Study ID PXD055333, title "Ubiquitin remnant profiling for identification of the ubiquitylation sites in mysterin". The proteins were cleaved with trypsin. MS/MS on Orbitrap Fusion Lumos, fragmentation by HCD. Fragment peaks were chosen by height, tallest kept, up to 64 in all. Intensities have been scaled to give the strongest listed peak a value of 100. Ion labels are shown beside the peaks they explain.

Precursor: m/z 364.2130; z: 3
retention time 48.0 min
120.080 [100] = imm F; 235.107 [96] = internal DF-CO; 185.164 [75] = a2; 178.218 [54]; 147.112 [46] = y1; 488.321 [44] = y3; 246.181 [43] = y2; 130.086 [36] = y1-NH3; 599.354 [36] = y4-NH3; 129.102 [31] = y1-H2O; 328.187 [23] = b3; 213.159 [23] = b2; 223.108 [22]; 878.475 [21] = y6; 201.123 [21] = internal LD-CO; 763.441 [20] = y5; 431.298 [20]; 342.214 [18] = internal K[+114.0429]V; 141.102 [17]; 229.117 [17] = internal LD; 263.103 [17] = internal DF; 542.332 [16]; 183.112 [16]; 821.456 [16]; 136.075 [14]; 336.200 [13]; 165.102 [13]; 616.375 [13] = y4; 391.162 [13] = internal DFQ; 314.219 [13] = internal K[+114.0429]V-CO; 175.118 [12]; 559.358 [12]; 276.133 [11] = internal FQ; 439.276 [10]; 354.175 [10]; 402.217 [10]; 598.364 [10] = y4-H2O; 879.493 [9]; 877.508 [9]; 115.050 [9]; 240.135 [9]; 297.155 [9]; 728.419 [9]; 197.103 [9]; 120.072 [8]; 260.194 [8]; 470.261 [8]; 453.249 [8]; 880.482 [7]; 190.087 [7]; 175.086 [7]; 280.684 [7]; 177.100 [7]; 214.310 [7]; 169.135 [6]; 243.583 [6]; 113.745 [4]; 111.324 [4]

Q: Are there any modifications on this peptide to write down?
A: Yes; a diglycine remnant of ubiquitin on K6.

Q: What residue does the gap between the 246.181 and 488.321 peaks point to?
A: Between the peaks lies a gap of 242.140, matching lysine (K) with a diglycine remnant of ubiquitin, for which the residue mass is 242.138.

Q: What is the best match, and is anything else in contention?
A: VLDFQK[+114.0429]VK, 99%

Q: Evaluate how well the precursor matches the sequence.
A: The error is -1.0 ppm relative to the theoretical m/z of 364.2134.

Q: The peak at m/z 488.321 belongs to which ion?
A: m/z 488.321 is identified as y3, representing the last 3 residues (KVK), charge 1+.

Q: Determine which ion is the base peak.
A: The identity of the m/z 120.080 peak is imm F: the immonium ion of phenylalanine.

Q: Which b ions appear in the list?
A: b2 and b3.